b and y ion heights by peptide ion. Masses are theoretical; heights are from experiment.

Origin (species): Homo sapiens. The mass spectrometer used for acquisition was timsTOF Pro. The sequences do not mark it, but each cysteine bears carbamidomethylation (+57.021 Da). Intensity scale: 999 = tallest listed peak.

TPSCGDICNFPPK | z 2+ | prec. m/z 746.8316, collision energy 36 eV
244.166;689 "y2",
341.218;586 "y3",
488.287;904 "y4",
602.330;939 "y5",
762.360;844 "y6",
875.444;870 "y7",
1047.493;999 "y9"

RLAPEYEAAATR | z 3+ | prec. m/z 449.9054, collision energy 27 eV
270.192;265 "b2",
276.167;258 "y2",
341.230;115 "b3",
347.204;306 "y3",
418.241;209 "y4",
489.278;578 "y5",
539.762;185 "y10++",
567.325;999 "b5",
618.321;640 "y6",
730.388;188 "b6",
781.384;310 "y7",
859.431;268 "b7",
910.427;230 "y8"

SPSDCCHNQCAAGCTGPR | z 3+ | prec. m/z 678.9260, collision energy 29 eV
272.124;621 "b3",
359.669;810 "y7++",
387.151;641 "b4",
543.690;716 "b9++",
590.271;479 "y5",
596.253;628 "y11++",
623.705;871 "b10++",
647.293;472 "y6",
659.224;797 "b11++",
664.783;776 "y12++",
694.742;61 "b12++",
718.330;999 "y7",
744.798;648 "y13++",
789.367;506 "y8",
882.327;554 "y15++",
925.843;493 "y16++",
930.829;709 "b17++",
949.398;540 "y9"

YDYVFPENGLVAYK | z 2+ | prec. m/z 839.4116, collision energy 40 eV
279.098;579 "b2",
381.213;394 "y3",
442.161;634 "b3",
480.282;288 "y4",
541.229;281 "b4",
650.387;239 "y6",
688.298;155 "b5",
764.430;32 "y7",
785.350;194 "b6",
893.473;123 "y8",
914.393;246 "b7",
990.525;999 "y9",
1137.594;349 "y10",
1236.662;226 "y11",
1399.726;168 "y12"

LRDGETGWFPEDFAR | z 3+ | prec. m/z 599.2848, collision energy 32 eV
367.677;60 "y6++",
508.251;592 "y4",
534.251;197 "y8++",
637.294;365 "y5",
729.353;263 "b7",
734.347;999 "y6",
811.368;479 "b14++",
881.415;658 "y7",
915.432;323 "b8",
1062.500;449 "b9",
1067.495;383 "y8"

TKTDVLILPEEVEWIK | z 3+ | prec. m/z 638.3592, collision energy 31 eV
446.276;439 "y3",
515.266;947 "y8++",
545.293;629 "b5",
575.319;687 "y4",
658.377;572 "b6",
674.387;248 "y5",
684.892;606 "y11++",
771.461;999 "b7",
803.430;462 "y6",
884.545;670 "b8",
932.472;335 "y7",
1029.525;421 "y8",
1142.609;121 "y9"

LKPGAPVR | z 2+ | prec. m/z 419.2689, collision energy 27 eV
274.187;57 "y2",
371.240;78 "y3",
442.277;62 "y4",
499.299;283 "y5",
596.352;999 "y6",
724.446;252 "y7"

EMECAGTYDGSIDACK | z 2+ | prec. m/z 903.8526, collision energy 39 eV
390.133;837 "b3",
493.208;861 "y4",
550.164;820 "b4",
606.292;617 "y5",
621.201;723 "b5",
678.222;390 "b6",
693.324;73 "y6",
750.345;999 "y7",
779.270;763 "b7",
865.372;796 "y8",
1028.435;430 "y9",
1129.483;520 "y10",
1186.505;374 "y11",
1257.542;463 "y12",
1417.572;309 "y13"